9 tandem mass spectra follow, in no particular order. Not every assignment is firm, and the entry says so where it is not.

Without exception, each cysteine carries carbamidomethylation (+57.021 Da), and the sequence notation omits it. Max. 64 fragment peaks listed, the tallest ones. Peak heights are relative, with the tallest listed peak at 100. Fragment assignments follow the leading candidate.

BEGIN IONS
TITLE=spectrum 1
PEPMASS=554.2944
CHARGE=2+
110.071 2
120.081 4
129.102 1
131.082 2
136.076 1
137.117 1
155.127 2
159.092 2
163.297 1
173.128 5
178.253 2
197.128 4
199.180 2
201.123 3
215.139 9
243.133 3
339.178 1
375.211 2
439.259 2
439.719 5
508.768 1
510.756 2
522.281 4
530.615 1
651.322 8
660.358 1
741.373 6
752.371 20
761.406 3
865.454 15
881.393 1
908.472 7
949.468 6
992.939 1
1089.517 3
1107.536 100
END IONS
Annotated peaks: 120.081 -> imm F; 136.076 -> imm Y; 137.117 -> y1-H2O+; 155.127 -> y1+; 215.139 -> a2+; 243.133 -> b2+; 375.211 -> y3+; 439.259 -> b4-H2O+; 522.281 -> y4+; 651.322 -> y5+; 752.371 -> y6+; 865.454 -> y7+
Potential peptides:
#1 ELLTEFGYK[Label:13C(6)15N(2)] (99%)
Chemical formula: C46[13C]6H78N8[15N]2O16; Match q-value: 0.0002; Source protein: Elongation factor Tu, mitochondrial (TUFM, P49411); Protein's organism: Homo sapiens; Order not shown by the fragments: E1-L2, G7-Y8

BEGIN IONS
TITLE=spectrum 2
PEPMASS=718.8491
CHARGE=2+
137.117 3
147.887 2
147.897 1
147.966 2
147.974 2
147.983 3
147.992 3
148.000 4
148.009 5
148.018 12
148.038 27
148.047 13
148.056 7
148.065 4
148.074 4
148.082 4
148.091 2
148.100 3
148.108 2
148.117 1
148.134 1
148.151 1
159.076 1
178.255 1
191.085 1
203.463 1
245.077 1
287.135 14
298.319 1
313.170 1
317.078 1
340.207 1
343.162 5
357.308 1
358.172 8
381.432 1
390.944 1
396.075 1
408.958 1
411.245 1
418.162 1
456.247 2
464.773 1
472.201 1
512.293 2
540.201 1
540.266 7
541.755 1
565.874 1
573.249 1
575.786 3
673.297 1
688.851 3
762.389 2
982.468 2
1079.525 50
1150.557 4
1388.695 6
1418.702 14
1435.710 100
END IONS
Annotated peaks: 137.117 -> y1-H2O+; 159.076 -> b2+; 287.135 -> b3+; 340.207 -> y3+; 358.172 -> b4+; 411.245 -> y4+; 512.293 -> y5+; 540.266 -> y10++; 575.786 -> y11++; 762.389 -> y7+; 982.468 -> y9+; 1079.525 -> y10+; 1150.557 -> y11+
Potential peptides:
#1 TGQAPGYSYTAANK[Label:13C(6)15N(2)] (99%)
Chemical formula: C56[13C]6H93N15[15N]2O22; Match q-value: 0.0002; Source protein: Cytochrome c (CYCS, P99999); Protein's organism: Homo sapiens; Order not shown by the fragments: T1-G2, G6-Y7, S8-Y9, A12-K14

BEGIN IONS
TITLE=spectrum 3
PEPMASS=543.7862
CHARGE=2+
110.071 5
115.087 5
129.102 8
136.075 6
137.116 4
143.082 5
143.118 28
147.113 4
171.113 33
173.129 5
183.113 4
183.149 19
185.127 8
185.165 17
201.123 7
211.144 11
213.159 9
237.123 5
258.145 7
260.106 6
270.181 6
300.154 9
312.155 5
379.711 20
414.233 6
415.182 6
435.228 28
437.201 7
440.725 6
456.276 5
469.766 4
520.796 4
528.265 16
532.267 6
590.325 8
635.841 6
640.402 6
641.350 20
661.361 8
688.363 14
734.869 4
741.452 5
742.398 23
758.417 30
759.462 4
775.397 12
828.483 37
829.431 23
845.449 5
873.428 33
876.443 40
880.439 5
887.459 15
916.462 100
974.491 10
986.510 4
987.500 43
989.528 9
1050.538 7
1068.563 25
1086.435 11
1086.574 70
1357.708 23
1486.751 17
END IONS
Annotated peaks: 143.118 -> a2+; 171.113 -> b2+; 185.127 -> y1+; 258.145 -> b3+; 300.154 -> y2+; 415.182 -> y3+; 528.265 -> y4+; 641.350 -> y5+; 742.398 -> y6+; 829.431 -> y7+; 916.462 -> y8+; 987.500 -> y9+; 1086.574 -> parent+
Potential peptides:
#1 VASSTLLDDR[Label:13C(6)15N(4)] (99%)
Chemical formula: C38[13C]6H77N9[15N]4O18; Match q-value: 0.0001; Source protein: General vesicular transport factor p115 (USO1, O60763); Protein's organism: Homo sapiens; Order not shown by the fragments: none

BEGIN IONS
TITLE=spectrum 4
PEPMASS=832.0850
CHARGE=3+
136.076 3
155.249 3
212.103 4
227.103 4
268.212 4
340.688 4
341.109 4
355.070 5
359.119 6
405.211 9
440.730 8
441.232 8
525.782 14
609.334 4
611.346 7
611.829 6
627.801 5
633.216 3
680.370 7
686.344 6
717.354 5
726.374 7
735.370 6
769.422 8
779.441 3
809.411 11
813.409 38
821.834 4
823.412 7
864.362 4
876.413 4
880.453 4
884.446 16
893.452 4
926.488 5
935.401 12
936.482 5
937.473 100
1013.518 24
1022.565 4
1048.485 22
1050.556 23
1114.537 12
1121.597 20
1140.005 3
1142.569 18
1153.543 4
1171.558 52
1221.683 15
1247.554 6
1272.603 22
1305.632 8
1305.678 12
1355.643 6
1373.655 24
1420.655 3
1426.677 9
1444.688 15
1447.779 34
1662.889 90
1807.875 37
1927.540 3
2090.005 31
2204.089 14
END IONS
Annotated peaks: 268.212 -> y2+; 340.688 -> b8++; 405.211 -> b9++; 440.730 -> b10++; 441.232 -> b10++ iso1; 525.782 -> b12++; 609.334 -> b7+; 611.829 -> b14++; 627.801 -> y12-H2O++; 680.370 -> b8+; 769.422 -> y7+; 809.411 -> b9+; 880.453 -> b10+; 884.446 -> y8+; 937.473 -> b11+; 1022.565 -> a12+; 1048.485 -> b23-H2O++; 1050.556 -> b12+; 1114.537 -> y10+; 1121.597 -> b13+; 1153.543 -> y11-H2O+; 1171.558 -> y11+; 1272.603 -> y12+; 1305.678 -> b15-H2O+; 1355.643 -> y13-H2O+; 1373.655 -> y13+; 1426.677 -> y14-H2O+; 1444.688 -> y14+
Potential peptides:
#1 R[Label:13C(6)15N(4)]AAAASAAEAGIATTGTEDSDDALLK[Label:13C(6)15N(2)] (99%)
Chemical formula: C89[13C]12H170N24[15N]6O42; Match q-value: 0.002; Source protein: 26S proteasome non-ATPase regulatory subunit 4 (PSMD4, P55036); Protein's organism: Homo sapiens; Order not shown by the fragments: R1-A7, T17-E18, S20-L24, L25-K26

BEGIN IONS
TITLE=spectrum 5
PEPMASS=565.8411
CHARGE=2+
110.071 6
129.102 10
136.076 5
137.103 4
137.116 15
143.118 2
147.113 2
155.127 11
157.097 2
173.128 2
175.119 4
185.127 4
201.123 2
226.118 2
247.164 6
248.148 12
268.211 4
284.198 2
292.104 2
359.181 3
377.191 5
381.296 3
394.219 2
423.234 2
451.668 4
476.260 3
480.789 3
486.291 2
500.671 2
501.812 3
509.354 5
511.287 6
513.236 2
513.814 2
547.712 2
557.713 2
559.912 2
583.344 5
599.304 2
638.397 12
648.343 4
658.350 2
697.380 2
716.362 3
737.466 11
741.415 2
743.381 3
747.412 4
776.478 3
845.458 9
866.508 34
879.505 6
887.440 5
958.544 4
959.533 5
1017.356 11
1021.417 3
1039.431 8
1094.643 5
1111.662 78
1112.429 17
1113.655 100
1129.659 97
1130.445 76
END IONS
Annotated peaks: 137.116 -> y1-H2O+; 155.127 -> y1+; 247.164 -> b2-H2O+; 248.148 -> b2-NH3+; 268.211 -> y2+; 377.191 -> b3-NH3+; 381.296 -> y3+; 394.219 -> b3+; 423.234 -> b7-H2O++; 476.260 -> b4-NH3+; 501.812 -> y8++; 509.354 -> y4+; 638.397 -> y5+; 737.466 -> y6+; 845.458 -> b7-H2O+; 866.508 -> y7+; 958.544 -> b8-H2O+; 959.533 -> b8-NH3+
Potential peptides:
#1 QK[Label:13C(6)15N(2)]EVEQLIK[Label:13C(6)15N(2)] (99%)
Chemical formula: C37[13C]12H87N9[15N]4O16; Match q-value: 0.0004; Source protein: Proteasome subunit alpha type-4 (PSMA4, P25789); Protein's organism: Homo sapiens; Order not shown by the fragments: none

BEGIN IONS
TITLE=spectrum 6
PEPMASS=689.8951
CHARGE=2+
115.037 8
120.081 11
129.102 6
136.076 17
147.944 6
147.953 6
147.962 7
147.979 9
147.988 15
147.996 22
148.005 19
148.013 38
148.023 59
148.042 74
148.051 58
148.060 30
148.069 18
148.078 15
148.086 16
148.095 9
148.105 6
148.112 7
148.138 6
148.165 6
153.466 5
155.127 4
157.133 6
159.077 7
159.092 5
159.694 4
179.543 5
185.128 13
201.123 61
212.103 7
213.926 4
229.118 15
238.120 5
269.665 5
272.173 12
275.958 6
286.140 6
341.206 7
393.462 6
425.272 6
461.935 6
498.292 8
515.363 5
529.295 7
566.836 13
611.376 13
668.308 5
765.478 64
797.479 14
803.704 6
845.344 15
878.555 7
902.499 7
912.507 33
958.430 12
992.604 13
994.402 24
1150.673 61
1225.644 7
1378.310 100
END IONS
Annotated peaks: 155.127 -> y1+; 159.092 -> imm W; 201.123 -> a2+; 229.118 -> b2+; 286.140 -> b3+; 341.206 -> y2+; 566.836 -> y10-H2O++; 765.478 -> y6+; 878.555 -> y7+; 992.604 -> y8+; 1150.673 -> y10+
Potential peptides:
#1 DIGTNLPTLLWK[Label:13C(6)15N(2)] (99%)
Chemical formula: C58[13C]6H103N13[15N]2O18; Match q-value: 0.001; Source protein: Threonylcarbamoyladenosine tRNA methylthiotransferase (CDKAL1, Q5VV42); Protein's organism: Homo sapiens; Order not shown by the fragments: D1-I2, P7-L10

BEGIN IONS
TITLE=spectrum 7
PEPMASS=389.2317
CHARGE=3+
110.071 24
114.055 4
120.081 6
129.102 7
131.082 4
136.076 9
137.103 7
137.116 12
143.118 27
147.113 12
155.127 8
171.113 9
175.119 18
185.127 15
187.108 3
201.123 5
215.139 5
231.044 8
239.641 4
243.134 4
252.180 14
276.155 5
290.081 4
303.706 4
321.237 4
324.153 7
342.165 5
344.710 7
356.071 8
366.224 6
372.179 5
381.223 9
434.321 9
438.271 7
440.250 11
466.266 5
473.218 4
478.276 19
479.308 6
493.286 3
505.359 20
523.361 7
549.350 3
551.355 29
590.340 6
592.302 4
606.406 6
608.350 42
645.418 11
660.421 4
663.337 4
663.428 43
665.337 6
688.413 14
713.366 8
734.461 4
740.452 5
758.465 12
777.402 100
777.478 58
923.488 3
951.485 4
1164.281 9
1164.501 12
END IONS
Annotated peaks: 110.071 -> imm H; 137.116 -> y1-H2O+; 155.127 -> y1+; 239.641 -> y4++; 344.710 -> b6++; 381.223 -> y3+; 438.271 -> b4+; 478.276 -> y4+; 523.361 -> a5+; 551.355 -> b5+; 660.421 -> a6+; 688.413 -> b6+
Potential peptides:
#1 R[Label:13C(6)15N(4)]LSALHPPEK[Label:13C(6)15N(2)] (98%)
Chemical formula: C39[13C]12H86N10[15N]6O14; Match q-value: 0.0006; Source protein: Signal recognition particle receptor subunit alpha (SRPRA, P08240); Protein's organism: Homo sapiens; Order not shown by the fragments: R1-A4, P8-E9

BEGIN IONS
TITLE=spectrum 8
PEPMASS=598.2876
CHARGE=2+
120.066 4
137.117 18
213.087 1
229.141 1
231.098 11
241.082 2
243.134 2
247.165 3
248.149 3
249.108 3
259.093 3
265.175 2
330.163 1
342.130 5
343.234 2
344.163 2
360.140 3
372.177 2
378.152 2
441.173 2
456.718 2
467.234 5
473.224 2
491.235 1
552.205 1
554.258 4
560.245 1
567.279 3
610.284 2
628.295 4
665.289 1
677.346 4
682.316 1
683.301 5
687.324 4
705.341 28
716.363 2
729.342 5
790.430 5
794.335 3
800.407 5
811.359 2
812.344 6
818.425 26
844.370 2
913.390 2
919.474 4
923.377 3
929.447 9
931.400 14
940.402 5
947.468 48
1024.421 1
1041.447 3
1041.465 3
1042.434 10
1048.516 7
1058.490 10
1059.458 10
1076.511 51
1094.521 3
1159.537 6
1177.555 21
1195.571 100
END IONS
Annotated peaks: 120.066 -> y1+; 231.098 -> y2-H2O+; 241.082 -> internal EE-H2O; 243.134 -> internal LE; 247.165 -> b2-H2O+; 248.149 -> b2-NH3+; 249.108 -> y2+; 259.093 -> internal EE; 265.175 -> b2+; 360.140 -> y3-H2O+; 372.177 -> internal LEE; 378.152 -> y3+; 441.173 -> internal SDTH; 467.234 -> b4+; 473.224 -> y4-H2O+; 491.235 -> y4+; 610.284 -> y5-H2O+; 628.295 -> y5+; 677.346 -> a6+; 687.324 -> b6-H2O+; 705.341 -> b6+; 729.342 -> y6+; 790.430 -> a7+; 800.407 -> b7-H2O+; 818.425 -> b7+; 844.370 -> y7+; 913.390 -> y8-H2O+; 919.474 -> a8+; 931.400 -> y8+; 947.468 -> b8+; 1041.447 -> y9-H2O+; 1042.434 -> y9-NH3+; 1048.516 -> a9+; 1059.458 -> y9+; 1076.511 -> b9+; 1195.571 -> parent+
Potential peptides:
#1 K[Label:13C(6)15N(2)]QSDTHLEET (99%)
Chemical formula: C42[13C]6H78N12[15N]2O21; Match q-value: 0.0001; Source protein: Programmed cell death 1 ligand 1 (CD274, Q9NZQ7); Protein's organism: Homo sapiens; Order not shown by the fragments: none

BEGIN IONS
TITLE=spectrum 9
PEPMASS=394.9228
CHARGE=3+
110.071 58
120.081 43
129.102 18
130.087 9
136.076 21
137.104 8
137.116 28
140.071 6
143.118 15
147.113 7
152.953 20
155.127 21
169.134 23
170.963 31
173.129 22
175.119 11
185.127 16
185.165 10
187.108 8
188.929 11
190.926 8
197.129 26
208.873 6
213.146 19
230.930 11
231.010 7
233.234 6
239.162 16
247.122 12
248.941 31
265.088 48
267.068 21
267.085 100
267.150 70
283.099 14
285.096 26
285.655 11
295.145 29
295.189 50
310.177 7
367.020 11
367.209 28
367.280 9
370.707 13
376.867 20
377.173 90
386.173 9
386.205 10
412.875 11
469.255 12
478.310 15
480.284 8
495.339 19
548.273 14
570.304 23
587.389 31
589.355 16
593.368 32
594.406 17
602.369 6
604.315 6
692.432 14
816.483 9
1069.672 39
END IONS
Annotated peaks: 137.116 -> y1-H2O+; 155.127 -> y1+; 367.280 -> y3+; 478.310 -> y4-NH3+; 495.339 -> y4+; 589.355 -> b6+; 594.406 -> y5+; 816.483 -> b8+; 1069.672 -> y10+
Potential peptides:
#1 IK[Label:13C(6)15N(2)]GPNAVQLVK[Label:13C(6)15N(2)] (70%)
#2 another sequence or form (30%)

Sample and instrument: The analysed material came from Homo sapiens. The protein sample was treated with trypsin for digestion. What were the spectra measured on? Orbitrap Fusion Lumos. Note that fragments of known charge are reported as if singly charged.